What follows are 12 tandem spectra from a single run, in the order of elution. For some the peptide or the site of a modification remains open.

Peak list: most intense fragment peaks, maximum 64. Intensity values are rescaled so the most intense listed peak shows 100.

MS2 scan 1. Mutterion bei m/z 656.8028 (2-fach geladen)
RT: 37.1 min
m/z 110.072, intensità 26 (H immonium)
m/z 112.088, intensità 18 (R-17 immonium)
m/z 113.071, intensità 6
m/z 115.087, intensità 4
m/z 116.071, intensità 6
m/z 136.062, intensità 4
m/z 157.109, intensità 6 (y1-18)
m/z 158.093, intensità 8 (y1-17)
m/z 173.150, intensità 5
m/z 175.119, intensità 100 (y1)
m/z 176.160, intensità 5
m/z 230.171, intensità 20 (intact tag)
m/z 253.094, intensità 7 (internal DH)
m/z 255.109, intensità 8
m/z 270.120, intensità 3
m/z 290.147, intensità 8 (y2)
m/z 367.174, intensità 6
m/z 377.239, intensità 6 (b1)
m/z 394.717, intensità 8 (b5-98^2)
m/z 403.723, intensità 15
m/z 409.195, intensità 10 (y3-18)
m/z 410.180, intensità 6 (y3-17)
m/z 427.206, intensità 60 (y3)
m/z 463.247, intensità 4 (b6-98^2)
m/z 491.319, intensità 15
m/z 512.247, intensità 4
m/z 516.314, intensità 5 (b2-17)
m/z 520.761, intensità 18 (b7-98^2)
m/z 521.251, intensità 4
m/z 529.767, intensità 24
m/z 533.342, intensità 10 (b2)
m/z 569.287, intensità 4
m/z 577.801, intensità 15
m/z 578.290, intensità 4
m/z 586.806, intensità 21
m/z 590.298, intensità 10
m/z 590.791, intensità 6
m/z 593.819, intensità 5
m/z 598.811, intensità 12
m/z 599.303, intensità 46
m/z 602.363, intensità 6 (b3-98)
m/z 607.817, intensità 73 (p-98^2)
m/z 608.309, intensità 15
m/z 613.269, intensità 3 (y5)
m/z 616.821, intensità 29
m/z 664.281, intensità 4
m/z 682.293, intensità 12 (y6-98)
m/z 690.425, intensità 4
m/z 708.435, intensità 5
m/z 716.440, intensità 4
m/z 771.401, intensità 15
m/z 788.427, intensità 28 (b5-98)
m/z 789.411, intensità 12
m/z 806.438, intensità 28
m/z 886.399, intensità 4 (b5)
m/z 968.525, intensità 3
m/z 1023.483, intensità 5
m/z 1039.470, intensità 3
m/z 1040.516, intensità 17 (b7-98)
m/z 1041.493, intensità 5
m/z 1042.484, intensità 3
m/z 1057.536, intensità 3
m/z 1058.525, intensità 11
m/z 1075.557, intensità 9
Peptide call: [+229.1629]-FRS[+79.9663]ADHDR
How sure: 99%

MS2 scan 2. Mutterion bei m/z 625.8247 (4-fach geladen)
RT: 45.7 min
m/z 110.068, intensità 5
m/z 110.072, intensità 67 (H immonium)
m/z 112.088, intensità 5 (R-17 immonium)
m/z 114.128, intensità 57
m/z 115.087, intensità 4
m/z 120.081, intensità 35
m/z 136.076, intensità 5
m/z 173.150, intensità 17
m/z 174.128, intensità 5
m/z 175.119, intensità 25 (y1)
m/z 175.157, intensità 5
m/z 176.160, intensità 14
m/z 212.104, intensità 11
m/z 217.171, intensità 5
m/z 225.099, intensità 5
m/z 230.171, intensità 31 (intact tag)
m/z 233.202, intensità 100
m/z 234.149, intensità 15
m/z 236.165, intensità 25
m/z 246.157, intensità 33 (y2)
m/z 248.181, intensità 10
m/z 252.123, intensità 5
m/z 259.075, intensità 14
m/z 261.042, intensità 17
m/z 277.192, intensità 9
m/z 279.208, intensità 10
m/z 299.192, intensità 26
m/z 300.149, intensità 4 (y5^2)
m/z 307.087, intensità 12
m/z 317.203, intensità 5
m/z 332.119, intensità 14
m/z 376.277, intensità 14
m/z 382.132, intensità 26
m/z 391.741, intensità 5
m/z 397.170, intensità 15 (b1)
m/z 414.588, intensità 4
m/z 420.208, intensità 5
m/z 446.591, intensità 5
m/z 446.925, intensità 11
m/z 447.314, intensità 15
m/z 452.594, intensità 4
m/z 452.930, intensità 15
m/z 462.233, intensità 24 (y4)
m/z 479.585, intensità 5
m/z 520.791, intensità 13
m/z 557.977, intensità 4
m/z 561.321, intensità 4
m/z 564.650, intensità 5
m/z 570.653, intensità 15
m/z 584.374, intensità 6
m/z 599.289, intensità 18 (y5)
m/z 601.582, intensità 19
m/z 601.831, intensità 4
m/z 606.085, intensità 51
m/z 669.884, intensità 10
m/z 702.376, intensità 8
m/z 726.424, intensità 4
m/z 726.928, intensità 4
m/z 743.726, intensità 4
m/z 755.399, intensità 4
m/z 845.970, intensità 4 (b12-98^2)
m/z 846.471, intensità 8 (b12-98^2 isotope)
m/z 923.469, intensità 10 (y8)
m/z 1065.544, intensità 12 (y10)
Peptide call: [+229.1629]-S[+79.9663]PPTRK[+229.1629]DDAAPNLHSEAR
How sure: 85%

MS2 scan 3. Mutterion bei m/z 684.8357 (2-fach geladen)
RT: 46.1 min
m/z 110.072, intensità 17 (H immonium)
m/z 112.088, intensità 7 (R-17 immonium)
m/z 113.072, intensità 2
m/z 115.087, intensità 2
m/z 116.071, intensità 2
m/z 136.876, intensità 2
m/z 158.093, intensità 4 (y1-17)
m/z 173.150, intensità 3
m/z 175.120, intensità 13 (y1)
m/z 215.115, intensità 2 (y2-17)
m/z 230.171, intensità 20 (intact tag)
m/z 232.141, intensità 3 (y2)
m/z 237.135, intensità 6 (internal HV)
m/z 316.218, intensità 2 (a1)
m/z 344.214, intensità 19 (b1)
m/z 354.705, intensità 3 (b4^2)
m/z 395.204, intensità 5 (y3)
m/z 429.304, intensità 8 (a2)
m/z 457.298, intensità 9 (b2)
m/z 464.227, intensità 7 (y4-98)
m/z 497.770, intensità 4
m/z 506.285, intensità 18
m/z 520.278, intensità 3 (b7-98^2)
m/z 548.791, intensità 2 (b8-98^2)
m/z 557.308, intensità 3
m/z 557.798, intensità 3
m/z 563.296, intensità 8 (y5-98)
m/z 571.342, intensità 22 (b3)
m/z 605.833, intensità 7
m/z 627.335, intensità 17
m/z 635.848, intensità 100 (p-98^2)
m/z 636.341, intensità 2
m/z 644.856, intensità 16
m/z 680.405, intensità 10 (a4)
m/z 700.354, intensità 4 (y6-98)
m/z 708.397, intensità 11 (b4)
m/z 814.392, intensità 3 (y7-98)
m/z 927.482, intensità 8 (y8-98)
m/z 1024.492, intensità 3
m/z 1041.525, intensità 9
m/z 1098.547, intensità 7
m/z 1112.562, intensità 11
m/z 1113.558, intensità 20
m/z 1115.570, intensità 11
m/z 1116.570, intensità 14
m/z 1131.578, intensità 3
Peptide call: [+229.1629]-NLNHVS[+79.9663]YGR
How sure: 99%

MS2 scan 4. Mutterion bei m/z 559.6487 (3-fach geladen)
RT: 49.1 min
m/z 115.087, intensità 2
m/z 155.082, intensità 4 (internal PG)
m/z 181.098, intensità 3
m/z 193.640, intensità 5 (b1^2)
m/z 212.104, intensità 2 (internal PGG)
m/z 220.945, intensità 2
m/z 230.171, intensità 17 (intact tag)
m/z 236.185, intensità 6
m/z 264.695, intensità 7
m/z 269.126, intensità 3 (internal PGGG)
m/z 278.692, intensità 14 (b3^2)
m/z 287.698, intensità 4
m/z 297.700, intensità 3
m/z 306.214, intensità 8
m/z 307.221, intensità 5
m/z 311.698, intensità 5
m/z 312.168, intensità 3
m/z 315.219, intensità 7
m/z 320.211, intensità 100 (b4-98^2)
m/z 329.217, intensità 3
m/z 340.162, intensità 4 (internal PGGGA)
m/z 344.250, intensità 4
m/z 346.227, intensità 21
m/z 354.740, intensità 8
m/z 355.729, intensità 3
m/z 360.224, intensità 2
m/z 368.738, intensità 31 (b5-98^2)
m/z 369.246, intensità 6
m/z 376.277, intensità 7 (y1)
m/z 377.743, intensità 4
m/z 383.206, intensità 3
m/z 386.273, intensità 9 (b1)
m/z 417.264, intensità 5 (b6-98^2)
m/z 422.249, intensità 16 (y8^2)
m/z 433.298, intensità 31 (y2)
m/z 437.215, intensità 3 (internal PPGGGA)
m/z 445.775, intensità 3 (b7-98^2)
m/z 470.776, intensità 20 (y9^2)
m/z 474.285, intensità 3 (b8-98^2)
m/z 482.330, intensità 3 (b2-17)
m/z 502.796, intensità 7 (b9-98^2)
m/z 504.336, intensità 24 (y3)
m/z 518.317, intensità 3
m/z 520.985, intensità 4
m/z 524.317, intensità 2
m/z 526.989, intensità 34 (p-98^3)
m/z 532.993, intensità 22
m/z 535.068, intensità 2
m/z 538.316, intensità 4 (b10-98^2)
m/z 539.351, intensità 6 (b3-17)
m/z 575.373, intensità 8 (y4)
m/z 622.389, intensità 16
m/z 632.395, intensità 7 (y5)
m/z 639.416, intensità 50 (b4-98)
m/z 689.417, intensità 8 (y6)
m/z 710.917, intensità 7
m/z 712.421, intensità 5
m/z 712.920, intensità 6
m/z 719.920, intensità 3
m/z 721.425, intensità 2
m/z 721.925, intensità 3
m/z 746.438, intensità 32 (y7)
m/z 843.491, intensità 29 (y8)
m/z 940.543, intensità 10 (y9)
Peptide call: [+229.1629]-RLGT[+79.9663]PPGGGAAGK[+229.1629]
How sure: 99%

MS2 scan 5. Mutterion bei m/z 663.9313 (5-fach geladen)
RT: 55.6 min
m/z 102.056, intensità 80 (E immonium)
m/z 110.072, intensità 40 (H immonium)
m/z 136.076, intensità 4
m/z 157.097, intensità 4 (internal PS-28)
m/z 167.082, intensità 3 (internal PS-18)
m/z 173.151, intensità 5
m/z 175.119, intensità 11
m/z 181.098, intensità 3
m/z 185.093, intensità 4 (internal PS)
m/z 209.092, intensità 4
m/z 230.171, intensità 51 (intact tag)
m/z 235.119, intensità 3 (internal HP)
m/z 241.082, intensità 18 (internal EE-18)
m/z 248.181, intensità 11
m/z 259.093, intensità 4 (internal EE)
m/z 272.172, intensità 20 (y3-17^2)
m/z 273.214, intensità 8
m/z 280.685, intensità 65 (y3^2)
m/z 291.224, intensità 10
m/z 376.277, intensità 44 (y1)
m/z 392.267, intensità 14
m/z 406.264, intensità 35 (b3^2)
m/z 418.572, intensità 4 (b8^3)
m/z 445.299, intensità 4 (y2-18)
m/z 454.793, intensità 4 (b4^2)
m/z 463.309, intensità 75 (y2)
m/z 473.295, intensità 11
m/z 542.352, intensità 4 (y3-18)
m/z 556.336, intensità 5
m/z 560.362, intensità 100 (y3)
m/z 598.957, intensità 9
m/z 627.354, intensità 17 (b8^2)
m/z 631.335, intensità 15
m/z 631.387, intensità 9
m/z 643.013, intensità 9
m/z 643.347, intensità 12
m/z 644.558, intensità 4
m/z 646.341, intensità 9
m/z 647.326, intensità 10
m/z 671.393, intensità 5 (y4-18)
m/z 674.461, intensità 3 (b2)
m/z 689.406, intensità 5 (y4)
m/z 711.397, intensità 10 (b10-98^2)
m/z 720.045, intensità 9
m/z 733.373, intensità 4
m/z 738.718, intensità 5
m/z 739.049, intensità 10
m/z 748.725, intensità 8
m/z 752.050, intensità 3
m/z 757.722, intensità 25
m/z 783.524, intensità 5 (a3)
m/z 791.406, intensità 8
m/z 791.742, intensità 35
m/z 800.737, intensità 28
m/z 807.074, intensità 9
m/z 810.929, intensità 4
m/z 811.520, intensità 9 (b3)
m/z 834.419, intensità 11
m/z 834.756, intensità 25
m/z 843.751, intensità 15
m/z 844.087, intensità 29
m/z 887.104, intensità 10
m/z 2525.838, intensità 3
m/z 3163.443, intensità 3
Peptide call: [+229.1629]-SK[+229.1629]HPSGSNVS[+79.9663]FSRDTEGGEEEPSK[+229.1629]
How sure: 70%
Could also be: [+229.1629]-SK[+229.1629]HPSGSNVSFS[+79.9663]RDTEGGEEEPSK[+229.1629] (prob. 5%)

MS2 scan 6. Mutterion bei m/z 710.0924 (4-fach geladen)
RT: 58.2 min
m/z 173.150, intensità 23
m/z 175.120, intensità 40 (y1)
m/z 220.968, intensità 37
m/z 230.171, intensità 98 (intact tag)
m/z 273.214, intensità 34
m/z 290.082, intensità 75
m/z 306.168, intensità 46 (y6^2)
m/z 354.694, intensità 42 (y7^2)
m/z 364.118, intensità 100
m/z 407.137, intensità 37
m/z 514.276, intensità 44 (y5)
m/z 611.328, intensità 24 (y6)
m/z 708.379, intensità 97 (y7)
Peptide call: [+229.1629]-RDSTEAPK[+229.1629]PES[+79.9663]S[+79.9663]PEPPPGQGR
How sure: 15%
Could also be: [+229.1629]-RDST[+79.9663]EAPK[+229.1629]PESS[+79.9663]PEPPPGQGR (prob. 15%); [+229.1629]-RDS[+79.9663]TEAPK[+229.1629]PESS[+79.9663]PEPPPGQGR (prob. 10%); [+229.1629]-RDST[+79.9663]EAPK[+229.1629]PES[+79.9663]SPEPPPGQGR (prob. 5%)

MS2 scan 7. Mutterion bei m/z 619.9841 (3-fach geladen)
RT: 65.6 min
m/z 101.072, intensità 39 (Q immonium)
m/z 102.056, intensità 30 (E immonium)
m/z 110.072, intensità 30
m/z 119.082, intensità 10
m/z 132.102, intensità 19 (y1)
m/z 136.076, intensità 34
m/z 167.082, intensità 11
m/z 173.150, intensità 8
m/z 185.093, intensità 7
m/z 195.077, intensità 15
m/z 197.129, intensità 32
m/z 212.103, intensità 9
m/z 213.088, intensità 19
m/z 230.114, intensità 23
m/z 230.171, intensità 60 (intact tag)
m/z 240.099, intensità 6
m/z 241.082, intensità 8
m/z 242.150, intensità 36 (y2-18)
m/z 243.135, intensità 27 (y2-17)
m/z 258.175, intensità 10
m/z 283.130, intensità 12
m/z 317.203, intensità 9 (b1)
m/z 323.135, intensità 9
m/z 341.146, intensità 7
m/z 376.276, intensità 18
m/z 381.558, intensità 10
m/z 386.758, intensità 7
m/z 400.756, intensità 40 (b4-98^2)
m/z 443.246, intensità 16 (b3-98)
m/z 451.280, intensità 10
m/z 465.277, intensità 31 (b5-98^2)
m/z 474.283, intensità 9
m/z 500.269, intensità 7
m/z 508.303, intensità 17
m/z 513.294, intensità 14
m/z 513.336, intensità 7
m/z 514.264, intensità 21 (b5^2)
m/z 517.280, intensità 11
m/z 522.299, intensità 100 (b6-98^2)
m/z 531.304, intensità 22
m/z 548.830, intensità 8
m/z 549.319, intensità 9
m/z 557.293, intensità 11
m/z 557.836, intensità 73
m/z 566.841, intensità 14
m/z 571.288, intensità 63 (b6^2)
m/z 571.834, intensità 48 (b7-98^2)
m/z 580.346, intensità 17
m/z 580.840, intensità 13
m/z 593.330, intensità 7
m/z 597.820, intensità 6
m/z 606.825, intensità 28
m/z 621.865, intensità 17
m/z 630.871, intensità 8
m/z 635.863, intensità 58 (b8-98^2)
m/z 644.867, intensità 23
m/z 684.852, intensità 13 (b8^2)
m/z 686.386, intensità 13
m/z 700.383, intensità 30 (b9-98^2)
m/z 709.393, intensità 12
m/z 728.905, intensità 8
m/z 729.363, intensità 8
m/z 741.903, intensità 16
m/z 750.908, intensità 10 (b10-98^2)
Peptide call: [+229.1629]-SGS[+79.9663]K[+229.1629]ENVQETQI
How sure: 90%
Could also be: [+229.1629]-S[+79.9663]GSK[+229.1629]ENVQETQI (prob. 10%)

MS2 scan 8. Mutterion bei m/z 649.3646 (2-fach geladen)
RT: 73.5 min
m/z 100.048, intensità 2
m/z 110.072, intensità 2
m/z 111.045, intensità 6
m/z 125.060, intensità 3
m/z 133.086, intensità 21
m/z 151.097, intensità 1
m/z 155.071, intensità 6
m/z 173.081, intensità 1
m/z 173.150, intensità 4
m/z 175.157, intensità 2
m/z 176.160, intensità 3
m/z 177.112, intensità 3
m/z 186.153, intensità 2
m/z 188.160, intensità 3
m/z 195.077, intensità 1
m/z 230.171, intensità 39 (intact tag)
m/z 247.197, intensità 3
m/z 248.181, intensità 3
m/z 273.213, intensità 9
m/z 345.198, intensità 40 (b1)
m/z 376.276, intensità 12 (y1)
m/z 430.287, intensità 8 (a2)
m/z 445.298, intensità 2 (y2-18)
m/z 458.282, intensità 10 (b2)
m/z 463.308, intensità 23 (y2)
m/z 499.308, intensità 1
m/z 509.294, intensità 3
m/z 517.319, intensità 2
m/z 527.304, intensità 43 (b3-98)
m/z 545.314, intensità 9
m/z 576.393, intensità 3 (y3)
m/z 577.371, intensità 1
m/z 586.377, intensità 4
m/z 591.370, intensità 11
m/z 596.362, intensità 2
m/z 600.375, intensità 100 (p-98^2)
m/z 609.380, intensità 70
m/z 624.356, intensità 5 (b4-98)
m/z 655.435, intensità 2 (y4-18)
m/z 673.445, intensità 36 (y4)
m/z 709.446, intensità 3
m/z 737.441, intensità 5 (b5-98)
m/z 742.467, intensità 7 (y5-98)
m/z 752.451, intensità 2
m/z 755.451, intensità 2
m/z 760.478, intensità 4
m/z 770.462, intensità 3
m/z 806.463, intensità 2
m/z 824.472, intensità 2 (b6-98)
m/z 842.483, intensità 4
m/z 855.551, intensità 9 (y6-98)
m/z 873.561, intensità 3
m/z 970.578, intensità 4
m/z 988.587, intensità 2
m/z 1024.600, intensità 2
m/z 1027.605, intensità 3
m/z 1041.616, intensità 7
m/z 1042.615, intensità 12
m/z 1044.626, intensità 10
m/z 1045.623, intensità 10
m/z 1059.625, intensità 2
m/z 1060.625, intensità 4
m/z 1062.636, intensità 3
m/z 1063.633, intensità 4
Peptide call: [+229.1629]-DLS[+79.9663]PISK[+229.1629]
How sure: 99%

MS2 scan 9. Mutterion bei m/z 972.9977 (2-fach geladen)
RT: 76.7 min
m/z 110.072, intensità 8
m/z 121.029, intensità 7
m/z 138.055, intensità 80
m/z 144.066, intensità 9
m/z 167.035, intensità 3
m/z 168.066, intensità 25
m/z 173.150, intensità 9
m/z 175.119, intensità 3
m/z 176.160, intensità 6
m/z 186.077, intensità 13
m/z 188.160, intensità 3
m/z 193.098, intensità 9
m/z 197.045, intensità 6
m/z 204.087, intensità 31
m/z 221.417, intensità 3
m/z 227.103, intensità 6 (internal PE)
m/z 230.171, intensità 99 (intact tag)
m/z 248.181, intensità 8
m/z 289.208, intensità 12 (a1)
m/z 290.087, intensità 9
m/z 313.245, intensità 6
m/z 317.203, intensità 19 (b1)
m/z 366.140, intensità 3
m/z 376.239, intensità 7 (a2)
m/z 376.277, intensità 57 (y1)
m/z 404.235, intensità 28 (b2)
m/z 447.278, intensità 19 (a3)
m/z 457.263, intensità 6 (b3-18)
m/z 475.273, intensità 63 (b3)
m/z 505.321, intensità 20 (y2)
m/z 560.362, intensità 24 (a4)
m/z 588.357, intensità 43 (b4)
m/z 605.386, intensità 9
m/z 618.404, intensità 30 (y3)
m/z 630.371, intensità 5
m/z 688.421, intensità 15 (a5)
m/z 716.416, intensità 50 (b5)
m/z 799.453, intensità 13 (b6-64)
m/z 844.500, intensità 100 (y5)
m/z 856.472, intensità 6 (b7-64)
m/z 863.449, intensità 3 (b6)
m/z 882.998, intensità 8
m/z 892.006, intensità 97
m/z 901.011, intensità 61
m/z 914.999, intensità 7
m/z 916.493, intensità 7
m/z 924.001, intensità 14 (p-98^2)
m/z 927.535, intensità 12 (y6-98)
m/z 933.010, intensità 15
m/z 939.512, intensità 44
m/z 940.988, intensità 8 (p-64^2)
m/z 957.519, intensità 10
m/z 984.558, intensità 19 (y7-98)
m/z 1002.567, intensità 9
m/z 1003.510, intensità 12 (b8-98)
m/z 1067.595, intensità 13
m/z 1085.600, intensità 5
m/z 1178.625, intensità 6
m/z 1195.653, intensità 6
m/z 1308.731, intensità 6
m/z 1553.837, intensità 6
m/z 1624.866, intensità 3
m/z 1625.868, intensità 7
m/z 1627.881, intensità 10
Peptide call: [+229.1629]-SSAIQM[+15.9949]GT[+79.9663]PELEK[+229.1629]
How sure: 99%

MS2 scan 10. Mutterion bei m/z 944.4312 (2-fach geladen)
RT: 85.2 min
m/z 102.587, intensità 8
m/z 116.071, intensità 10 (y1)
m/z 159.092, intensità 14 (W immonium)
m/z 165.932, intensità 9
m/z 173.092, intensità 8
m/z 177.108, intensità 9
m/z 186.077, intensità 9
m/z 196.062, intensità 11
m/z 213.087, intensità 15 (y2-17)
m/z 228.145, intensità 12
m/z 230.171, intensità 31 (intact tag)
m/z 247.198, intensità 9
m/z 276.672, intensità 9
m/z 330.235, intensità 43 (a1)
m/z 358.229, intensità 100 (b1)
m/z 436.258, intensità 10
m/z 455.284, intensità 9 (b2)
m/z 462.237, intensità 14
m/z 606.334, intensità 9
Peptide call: [+229.1629]-QPPPTS[+79.9663]PGWDTGQNP
How sure: 50%
Could also be: [+229.1629]-QPPPT[+79.9663]SPGWDTGQNP (prob. 5%)

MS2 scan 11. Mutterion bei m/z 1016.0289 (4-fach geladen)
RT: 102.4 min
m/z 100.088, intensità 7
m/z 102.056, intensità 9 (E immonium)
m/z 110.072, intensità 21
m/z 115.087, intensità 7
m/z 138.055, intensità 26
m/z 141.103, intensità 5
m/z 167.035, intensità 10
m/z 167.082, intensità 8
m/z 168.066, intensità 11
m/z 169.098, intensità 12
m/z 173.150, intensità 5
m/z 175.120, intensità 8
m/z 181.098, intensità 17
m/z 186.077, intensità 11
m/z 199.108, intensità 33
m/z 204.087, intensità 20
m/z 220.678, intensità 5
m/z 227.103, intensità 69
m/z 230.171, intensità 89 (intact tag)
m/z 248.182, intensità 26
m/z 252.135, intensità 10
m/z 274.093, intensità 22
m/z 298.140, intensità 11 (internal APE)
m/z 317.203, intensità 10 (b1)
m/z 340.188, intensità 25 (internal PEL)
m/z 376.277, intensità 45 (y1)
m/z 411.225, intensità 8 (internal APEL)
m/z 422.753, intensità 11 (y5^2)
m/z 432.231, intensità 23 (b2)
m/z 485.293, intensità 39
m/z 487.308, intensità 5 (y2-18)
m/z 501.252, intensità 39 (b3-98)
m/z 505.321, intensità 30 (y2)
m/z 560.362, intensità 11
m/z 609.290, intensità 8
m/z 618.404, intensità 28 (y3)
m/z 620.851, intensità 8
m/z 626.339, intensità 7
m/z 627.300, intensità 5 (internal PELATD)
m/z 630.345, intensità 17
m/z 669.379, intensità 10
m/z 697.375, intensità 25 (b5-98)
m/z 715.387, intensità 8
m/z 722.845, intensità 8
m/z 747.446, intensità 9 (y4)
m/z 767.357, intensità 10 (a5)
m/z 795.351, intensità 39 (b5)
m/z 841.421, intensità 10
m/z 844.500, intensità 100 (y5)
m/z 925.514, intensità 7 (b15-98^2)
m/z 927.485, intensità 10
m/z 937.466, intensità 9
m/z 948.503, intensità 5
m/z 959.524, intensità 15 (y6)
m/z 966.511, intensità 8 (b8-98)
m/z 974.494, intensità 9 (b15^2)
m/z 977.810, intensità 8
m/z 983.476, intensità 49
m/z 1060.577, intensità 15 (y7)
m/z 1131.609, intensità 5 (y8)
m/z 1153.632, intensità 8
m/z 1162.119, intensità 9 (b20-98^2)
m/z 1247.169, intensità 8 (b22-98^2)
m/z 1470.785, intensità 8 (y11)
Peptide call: [+229.1629]-SDS[+79.9663]PVPTAPTSSGPK[+229.1629]PSTTSVAPELATDPELEK[+229.1629]
How sure: 99%

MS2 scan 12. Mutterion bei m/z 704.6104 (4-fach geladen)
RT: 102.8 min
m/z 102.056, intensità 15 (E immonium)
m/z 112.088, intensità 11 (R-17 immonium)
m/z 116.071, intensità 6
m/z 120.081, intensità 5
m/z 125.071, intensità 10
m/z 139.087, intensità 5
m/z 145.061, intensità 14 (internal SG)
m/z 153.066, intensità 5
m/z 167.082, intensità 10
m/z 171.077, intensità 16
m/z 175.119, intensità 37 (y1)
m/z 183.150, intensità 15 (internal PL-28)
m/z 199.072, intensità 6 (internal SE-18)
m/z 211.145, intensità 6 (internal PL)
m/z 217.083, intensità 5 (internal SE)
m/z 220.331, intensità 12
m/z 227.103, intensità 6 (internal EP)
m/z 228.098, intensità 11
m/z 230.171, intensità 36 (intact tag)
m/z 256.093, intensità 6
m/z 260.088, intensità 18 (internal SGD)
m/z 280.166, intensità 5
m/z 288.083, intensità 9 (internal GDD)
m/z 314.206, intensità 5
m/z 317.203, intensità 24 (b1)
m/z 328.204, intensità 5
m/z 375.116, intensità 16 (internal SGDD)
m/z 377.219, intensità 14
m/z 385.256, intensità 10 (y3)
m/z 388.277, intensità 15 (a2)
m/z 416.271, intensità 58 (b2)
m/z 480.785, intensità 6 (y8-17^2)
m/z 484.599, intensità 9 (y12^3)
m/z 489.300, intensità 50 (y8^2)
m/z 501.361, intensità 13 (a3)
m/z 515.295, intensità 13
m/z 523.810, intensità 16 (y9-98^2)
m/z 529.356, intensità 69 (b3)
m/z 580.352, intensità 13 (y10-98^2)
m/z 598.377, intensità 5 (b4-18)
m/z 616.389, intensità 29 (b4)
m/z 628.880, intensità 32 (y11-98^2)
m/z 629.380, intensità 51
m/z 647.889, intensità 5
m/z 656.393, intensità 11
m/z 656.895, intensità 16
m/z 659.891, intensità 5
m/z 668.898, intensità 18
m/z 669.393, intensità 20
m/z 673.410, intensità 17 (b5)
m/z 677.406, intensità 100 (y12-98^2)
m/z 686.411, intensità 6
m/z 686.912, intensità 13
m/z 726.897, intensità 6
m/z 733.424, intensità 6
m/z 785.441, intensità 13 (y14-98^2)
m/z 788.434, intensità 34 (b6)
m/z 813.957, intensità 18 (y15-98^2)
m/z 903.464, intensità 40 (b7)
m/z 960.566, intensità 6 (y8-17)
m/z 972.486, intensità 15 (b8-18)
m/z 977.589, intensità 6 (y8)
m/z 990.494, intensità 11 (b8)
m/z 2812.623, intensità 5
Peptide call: [+229.1629]-SVLSGDDSTGSEPPLS[+79.9663]PPERLPIR
How sure: 99%

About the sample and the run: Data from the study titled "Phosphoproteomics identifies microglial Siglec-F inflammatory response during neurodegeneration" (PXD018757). Source organism: Mus musculus. Sample conditions: method: TMT labelled, phosphopeptide enrichment, LC-MS/MS. The digesting enzyme was trypsin. Spectra were acquired by HCD fragmentation.